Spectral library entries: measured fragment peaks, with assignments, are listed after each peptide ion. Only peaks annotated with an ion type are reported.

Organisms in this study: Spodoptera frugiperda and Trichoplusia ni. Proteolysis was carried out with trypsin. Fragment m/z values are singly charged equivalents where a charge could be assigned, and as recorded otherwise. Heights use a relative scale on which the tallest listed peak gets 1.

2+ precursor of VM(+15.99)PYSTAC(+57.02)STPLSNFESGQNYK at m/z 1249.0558
136.076 <0.07> [Imm-Y]
247.111 <0.36> [b2]
310.176 <0.10> [y2]
330.144 <0.11> [internal PYS-18]
348.155 <0.26> [internal PYS]
424.223 <0.10> [y3]
449.206 <0.07> [internal PYST]
479.235 <0.06> [a4]
507.228 <0.11> [b4]
520.243 <0.09> [internal PYSTA]
609.300 <0.20> [y5]
696.331 <0.29> [y6]
825.371 <0.13> [y7]
972.442 <0.11> [y8]
1086.481 <0.15> [y9]
1173.516 <0.27> [y10]
1366.634 <0.16> [y12-17]
1383.655 <1.00> [y12]
1484.692 <0.21> [y13]
1571.736 <0.13> [y14]
1731.769 <0.27> [y15]
1784.799 <0.10> [y16-18]
1903.855 <0.08> [y17]
1990.885 <0.16> [y18]
2232.984 <0.06> [y20-18]
2250.998 <0.15> [y20]
Probability: 99%

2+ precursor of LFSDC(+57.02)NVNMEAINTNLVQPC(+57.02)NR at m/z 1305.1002
120.081 <0.05> [Imm-F]
133.043 <0.03> [Imm-C(cam)]
158.092 <0.02> [y1-17]
175.119 <0.14> [y1]
214.118 <0.02> [internal NV]
233.164 <0.05> [a2]
246.091 <0.02> [internal NM]
258.091 <0.03> [internal PC(+57.02)]
261.158 <0.04> [b2]
272.134 <0.02> [y2-17]
275.080 <0.06> [internal C(+57.02)N]
289.161 <0.04> [y2]
332.125 <0.02> [internal MEA]
363.095 <0.02> [internal SDC(+57.02)]
374.149 <0.04> [internal C(+57.02)NV]
390.107 <0.02> [internal DC(+57.02)N]
443.227 <0.02> [internal INTN]
446.166 <0.02> [internal NMEA]
449.192 <0.02> [y3]
477.136 <0.03> [internal SDC(+57.02)N]
489.175 <0.03> [internal DC(+57.02)NV]
529.216 <0.11> [y4-17]
546.244 <1.00> [y4]
657.277 <0.14> [y5-17]
674.303 <0.37> [y5]
720.259 <0.03> [b6-17]
737.284 <0.02> [b6]
773.370 <0.17> [y6]
836.355 <0.05> [b7]
886.455 <0.09> [y7]
1000.500 <0.10> [y8]
1081.433 <0.02> [b9]
1101.547 <0.11> [y9]
1198.556 <0.06> [y10-17]
1215.587 <0.33> [y10]
1311.635 <0.02> [y11-17]
1328.673 <0.14> [y11]
1382.673 <0.02> [y12-17]
1399.710 <0.21> [y12]
1511.727 <0.03> [y13-17]
1528.753 <0.14> [y13]
1659.790 <0.10> [y14]
1756.808 <0.05> [y15-17]
1773.832 <0.20> [y15]
1872.912 <0.02> [y16]
1986.940 <0.03> [y17]
Probability: 99%